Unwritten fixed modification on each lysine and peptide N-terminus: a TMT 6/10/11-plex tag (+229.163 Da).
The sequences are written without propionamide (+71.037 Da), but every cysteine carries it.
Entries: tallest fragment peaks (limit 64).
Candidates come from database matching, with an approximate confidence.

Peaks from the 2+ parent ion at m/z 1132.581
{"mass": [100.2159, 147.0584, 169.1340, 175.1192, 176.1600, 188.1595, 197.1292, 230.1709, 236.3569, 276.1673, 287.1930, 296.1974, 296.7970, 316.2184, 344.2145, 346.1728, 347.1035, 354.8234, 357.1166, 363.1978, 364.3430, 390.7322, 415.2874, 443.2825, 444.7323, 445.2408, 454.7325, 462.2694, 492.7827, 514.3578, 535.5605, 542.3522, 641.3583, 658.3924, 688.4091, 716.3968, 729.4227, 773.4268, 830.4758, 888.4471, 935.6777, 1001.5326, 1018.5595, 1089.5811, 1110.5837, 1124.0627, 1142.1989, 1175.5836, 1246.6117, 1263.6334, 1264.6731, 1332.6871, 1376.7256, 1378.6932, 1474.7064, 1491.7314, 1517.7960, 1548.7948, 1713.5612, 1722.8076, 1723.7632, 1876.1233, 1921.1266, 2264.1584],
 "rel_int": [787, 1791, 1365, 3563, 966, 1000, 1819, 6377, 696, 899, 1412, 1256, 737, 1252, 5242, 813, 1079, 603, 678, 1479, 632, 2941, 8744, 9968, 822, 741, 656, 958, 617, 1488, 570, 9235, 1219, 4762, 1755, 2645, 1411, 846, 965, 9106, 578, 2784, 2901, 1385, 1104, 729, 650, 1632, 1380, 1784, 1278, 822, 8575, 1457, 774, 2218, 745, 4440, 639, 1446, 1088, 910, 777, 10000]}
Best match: GGVVCGDLCASTTAPVVSTR, probability 99%
Mods: only the fixed ones | Share of listed intensity explained: 82% | Bonds covered: 17 of 19 | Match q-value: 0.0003 | Precursor neutral mass: 2263.147 Da | Residues whose order the peaks leave open: S11-T12, P15-V16
Peaks accounted for: 2264.1584 = prec | 443.2825 = b3 | 542.3522 = b4 | 888.4471 = b7 | 415.2874 = a3 | 1376.7256 = y13 | 230.1709 = cleaved tag | 344.2145 = b2 | 658.3924 = y6 | 1548.7948 = y15 | 175.1192 = y1 | 1018.5595 = y10 | 1001.5326 = b8 | 716.3968 = b5 | 1491.7314 = y14 | 197.1292 = int(PV) | 1263.6334 = y12 | 1175.5836 = b9 | 514.3578 = a4 | 363.1978 = y3 | 1722.8076 = y16 | 287.1930 = b1 | 729.4227 = y7 | 1089.5811 = y11 | 1246.6117 = b10 | 169.1340 = int(PV-28) | 296.1974 = int(PVV) | 316.2184 = a2 | 641.3583 = y6-17 | 347.1035 = int(CGD) | 830.4758 = y8 | 462.2694 = y4 | 276.1673 = y2 | 773.4268 = b6 | 346.1728 = y3-17 | 1474.7064 = y14-17 | 445.2408 = y4-17 | 1124.0627 = prec-17^2

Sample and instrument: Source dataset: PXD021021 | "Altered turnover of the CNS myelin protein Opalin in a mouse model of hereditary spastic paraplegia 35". The sample was taken from Mus musculus. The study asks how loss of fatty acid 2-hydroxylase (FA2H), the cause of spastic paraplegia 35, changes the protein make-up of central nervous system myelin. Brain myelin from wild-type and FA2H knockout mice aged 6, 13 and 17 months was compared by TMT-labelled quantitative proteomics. Experimental condition: material: brain myelin; mixed conditions: wild type and FA2H knockout at 6, 13 and 17 months. The proteins had been digested by trypsin. MS/MS acquired on LTQ Orbitrap Velos. Peaks come from MaxQuant's processed lists, in which most multiply charged fragments are given as 1+.